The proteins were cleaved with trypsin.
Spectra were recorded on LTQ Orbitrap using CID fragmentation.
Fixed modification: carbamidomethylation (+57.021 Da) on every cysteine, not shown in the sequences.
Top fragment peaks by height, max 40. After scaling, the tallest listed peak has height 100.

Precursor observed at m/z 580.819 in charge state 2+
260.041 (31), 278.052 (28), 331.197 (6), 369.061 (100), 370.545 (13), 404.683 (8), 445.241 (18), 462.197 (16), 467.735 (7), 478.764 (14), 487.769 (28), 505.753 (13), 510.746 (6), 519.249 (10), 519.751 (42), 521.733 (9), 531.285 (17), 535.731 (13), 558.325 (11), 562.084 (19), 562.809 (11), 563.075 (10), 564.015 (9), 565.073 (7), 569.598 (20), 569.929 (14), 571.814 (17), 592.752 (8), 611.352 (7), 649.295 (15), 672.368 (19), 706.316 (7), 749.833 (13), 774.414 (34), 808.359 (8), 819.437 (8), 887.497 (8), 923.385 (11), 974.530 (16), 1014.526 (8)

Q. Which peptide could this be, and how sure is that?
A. {"VSSIYDHLVK": "high, 99%"}

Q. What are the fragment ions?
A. [(774.414, "y6"), (487.769, "y8++"), (531.285, "y9++"), (571.814, "prec-H2O++"), (974.530, "y8"), (478.764, "y8-H2O++"), (1014.526, "b9"), (887.497, "y7"), (611.352, "y5")]